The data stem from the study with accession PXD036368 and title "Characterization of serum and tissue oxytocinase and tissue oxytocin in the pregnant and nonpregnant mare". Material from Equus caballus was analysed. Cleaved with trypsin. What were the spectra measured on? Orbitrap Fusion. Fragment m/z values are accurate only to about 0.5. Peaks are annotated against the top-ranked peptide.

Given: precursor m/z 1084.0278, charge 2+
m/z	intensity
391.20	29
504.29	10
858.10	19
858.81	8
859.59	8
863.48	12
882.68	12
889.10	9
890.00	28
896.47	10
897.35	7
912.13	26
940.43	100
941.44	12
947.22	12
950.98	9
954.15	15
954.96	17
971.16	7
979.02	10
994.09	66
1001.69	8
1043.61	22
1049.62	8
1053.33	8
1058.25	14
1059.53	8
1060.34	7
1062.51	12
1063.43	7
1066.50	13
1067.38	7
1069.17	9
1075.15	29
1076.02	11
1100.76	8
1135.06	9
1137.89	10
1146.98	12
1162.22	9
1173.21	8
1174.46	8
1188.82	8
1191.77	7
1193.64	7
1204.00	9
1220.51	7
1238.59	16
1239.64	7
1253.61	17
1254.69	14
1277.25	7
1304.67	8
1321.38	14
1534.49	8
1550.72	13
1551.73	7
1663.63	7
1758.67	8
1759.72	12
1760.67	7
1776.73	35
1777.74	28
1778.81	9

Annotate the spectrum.
391.20: y3+ +PM[+15.9949]K | 504.29: y4+ +I | 863.48: y7+ +TEE | 1220.51: y10+ +DEI | 1321.38: y11+ +T | 1550.72: y13+ +TQ | 954.15: y16++ +LNE | 1062.51: b9+ | 1191.77: b10+ +E | 1304.67: b11+ +I | 1534.49: b13+ +TE | 1663.63: b14+ +E | 1776.73: b15+ +I | 1174.46: b10-NH3+ | 1758.67: b15-H2O+ | 1759.72: b15-NH3+ | 1075.15: parent-H2O++ | 1063.43: b9+ 13C | 1551.73: y13+ 13C | 1760.67: b15-NH3+ 13C | 1777.74: b15+ 13C

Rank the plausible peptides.
LFLNETQTDEITEEIPM[+15.9949]K
Confidence in the match: 0.99

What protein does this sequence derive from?
Isoleucine--tRNA ligase, cytoplasmic (IARS1, A0A5F5PJ23), residues 1420 to 1437.

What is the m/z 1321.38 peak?
m/z 1321.38 represents y11+, namely the last 11 residues (TDEITEEIPMK), charge 1+.